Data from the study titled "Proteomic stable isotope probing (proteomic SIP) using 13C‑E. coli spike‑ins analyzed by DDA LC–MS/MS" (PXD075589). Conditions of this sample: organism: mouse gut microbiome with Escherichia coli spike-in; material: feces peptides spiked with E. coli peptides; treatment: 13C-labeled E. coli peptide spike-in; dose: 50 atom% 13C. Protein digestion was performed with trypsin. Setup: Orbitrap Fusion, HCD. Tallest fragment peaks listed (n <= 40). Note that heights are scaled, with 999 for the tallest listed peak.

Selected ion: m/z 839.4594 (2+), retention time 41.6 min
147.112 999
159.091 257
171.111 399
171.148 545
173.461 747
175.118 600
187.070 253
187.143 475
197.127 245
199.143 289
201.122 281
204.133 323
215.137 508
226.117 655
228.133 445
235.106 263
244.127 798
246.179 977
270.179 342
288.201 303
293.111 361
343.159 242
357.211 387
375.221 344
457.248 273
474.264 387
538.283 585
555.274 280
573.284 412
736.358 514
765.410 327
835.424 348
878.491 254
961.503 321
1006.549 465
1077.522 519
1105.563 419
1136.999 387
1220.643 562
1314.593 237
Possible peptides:
* ITDKDVQINIYEVK (0.99)
Formula: C75H124N18O25 | Calculated mass: 1676.8985 Da | Intensity explained: 52% | Neutral mass: 1676.904 Da | Residues the ladder does not order: I1-T2, D3-K4, N9-I10
What each peak is: y1 147.112, a2 187.143, b2-H2O 197.127, b2 215.137, internal VQ 228.133, internal DK 244.127, y2 246.179, internal YE 293.111, internal DVQ 343.159, y3-H2O 357.211, y3 375.221, b8^2 457.248, y4 538.283, b5-H2O 555.274, b5 573.284, y6 765.410, y7 878.491, y8 1006.549, y10 1220.643